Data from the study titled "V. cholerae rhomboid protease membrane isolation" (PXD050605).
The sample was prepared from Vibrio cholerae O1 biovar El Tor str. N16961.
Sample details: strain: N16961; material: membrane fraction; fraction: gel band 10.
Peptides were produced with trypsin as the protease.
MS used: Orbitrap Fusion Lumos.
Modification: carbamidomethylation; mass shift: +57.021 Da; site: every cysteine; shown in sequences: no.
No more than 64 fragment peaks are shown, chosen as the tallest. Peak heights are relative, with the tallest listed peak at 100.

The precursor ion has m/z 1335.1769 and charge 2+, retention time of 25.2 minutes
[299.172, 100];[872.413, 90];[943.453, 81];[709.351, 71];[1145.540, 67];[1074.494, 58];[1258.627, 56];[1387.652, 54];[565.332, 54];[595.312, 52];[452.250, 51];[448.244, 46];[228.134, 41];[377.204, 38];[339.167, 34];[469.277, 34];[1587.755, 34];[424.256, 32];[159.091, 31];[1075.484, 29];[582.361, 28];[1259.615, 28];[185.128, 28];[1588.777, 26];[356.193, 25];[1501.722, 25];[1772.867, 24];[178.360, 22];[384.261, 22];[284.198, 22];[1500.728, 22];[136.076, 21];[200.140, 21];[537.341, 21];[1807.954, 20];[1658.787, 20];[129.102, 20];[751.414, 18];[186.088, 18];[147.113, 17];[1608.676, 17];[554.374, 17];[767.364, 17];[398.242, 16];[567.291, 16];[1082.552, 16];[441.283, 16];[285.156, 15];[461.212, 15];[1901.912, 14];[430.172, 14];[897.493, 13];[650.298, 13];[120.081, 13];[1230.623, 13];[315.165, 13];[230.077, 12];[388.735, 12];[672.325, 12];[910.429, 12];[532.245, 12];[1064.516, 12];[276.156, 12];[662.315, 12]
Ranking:
* LANIGLWENASLELAMAYNFATEK - 90%
Calculated monoisotopic mass: 2668.3207 Da | Explained intensity: 76% | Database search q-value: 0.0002 | Protein's organism: Vibrio cholerae | Order taken from the database: L1-A2, I4-G5
Assigned peaks: 299.172 b3, 872.413 y7, 943.453 y8, 709.351 y6, 1145.540 y10, 1074.494 y9, 1258.627 y11, 1387.652 y12, 565.332 b6-NH3, 595.312 y5, 452.250 b5-NH3, 448.244 y4, 228.134 internal NI, 377.204 y3, 469.277 b5, 1587.755 y14, 159.091 imm W, 582.361 b6, 185.128 b2, 356.193 internal ANIG, 1501.722 y13 13C, 1772.867 y16, 284.198 internal IGL, 1500.728 y13, 136.076 imm Y, 200.140 internal NI-CO, 1658.787 y15, 129.102 y1-H2O, 751.414 b7-NH3, 186.088 internal AN, 147.113 y1, 398.242 internal NIGL, 1082.552 b10, 441.283 a5, 285.156 internal NIG, 1901.912 y17, 430.172 internal WEN, 897.493 b8, 120.081 imm F, 276.156 y2